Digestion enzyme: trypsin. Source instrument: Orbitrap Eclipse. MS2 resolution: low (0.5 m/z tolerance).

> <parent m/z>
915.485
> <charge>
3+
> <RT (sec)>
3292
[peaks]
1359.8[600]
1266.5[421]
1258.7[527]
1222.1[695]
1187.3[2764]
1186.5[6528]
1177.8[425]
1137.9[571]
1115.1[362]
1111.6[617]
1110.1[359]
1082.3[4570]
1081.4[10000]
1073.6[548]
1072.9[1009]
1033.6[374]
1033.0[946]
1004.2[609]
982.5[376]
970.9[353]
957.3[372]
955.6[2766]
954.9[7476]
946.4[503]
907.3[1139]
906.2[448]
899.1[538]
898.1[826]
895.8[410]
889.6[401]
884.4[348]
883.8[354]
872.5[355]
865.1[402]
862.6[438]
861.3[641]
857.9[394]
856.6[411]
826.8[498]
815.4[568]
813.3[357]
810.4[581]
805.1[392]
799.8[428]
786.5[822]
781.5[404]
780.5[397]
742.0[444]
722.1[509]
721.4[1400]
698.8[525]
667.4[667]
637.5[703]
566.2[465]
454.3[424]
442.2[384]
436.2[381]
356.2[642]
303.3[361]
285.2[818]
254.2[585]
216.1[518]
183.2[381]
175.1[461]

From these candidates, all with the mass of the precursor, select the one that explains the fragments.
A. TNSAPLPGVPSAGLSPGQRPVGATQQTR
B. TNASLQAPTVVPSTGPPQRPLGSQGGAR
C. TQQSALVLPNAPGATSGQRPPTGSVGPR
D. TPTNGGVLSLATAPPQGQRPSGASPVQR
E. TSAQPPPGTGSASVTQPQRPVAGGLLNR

Option: A; peptide: TNSAPLPGVPSAGLSPGQRPVGATQQTR.

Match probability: 99%
Annotated peaks:
y1	175.1
b2	216.1
b3-H2O	285.2
b3	303.3
b4-H2O	356.2
b8-NH3 or y22+++	721.4
y14++	742.0
y17++	862.6
y18++	906.2
y19++	954.9
y20++	1004.2
y21++	1033.0
y22++	1081.4
y24++	1186.5